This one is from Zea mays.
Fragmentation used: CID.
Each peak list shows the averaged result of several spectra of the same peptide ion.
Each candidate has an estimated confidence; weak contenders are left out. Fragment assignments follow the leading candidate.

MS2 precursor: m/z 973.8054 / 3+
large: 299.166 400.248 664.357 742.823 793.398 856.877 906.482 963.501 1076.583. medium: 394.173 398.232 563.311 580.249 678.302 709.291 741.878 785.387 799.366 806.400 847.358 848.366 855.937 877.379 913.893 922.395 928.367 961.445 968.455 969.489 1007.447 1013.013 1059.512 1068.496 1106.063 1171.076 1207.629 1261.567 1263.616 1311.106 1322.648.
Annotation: b(3) = 299.166; b(4) = 398.232; y(4) = 400.248; y(5) = 563.311; y(6) = 664.357; b(12)++ = 678.302; b(13)++ = 742.823; b(7) = 785.387; y(7) = 793.398; b(14)++ = 799.366; b(15)-NH3++ = 848.366; b(15)++ = 856.877; y(8) = 906.482; b(16)++ = 922.395; b(9)-H2O = 961.445; y(9) = 963.501; b(18)++ = 1007.447; y(10) = 1076.583; y(11) = 1207.629; y(22)++ = 1261.567; y(23)++ = 1311.106; y(12) = 1322.648
Sequence: NAIVC(cam)NIGHFDNEIDMLGLETYPGVK
Match confidence: secure
Molecular formula: C128H199N33O41S2
Calculated mass: 2918.3943 Da
Bonds covered: 14 of 25
Order not shown by the fragments: N1-I3, C5-I7, G8-N12, P23-K26